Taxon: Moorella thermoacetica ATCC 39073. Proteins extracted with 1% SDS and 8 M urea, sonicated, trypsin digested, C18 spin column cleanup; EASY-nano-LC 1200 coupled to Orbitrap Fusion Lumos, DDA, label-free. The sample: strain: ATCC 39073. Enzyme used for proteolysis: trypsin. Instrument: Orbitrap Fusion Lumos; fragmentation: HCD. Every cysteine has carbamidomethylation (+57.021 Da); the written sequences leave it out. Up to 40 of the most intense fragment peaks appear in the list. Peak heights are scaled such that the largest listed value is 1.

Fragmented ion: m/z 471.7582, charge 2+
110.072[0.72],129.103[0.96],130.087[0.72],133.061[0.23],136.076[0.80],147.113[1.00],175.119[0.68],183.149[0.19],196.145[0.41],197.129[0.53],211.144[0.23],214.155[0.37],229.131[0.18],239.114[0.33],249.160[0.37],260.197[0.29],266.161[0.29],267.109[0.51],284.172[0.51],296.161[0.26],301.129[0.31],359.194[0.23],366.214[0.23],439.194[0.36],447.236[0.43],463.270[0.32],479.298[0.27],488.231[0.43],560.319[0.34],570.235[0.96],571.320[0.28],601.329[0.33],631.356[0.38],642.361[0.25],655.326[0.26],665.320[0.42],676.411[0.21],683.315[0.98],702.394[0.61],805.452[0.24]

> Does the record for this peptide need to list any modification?
No reportable modification.

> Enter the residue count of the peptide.
Residue count: 8.

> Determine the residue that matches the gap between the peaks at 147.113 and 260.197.
The residue mass of leucine or isoleucine (L/I) is 113.084, which matches the gap of 113.084.

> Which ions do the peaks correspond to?
147.113 (y1) | 260.197 (y2) | 676.411 (y6) | 805.452 (y7) | 267.109 (b2) | 439.194 (b4) | 570.235 (b5) | 683.315 (b6) | 129.103 (y1-H2O) | 130.087 (y1-NH3) | 239.114 (a2) | 655.326 (a6) | 110.072 (H immonium)

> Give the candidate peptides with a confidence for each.
#1 HETAMLIK | 99%
Probably co-isolated: QLAAIYHK (2+, m/z 472.27): 284.172 (y2) | 447.236 (y3) | 560.319 (y4) | 631.356 (y5) | 702.394 (y6)